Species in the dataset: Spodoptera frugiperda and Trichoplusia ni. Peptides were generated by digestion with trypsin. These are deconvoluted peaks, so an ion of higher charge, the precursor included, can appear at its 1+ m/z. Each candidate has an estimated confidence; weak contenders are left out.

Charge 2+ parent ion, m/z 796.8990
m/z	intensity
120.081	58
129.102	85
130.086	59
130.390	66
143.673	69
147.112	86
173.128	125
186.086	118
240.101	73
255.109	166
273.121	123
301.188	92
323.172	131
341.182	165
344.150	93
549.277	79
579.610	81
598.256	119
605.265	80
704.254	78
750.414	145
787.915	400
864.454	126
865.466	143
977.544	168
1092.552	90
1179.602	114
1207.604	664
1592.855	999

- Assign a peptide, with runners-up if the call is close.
  QGSIDDINSQQFLK (secure)

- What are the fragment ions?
  120.081,imm. F
129.102,y1-18
130.086,y1-17
147.112,y1
186.086,b2
255.109,b3-18
273.121,b3
598.256,b6-18
750.414,y6
864.454,y7
977.544,y8
1092.552,y9
1207.604,y10

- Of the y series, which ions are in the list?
  y1, y6, y7, y8, y9 and y10.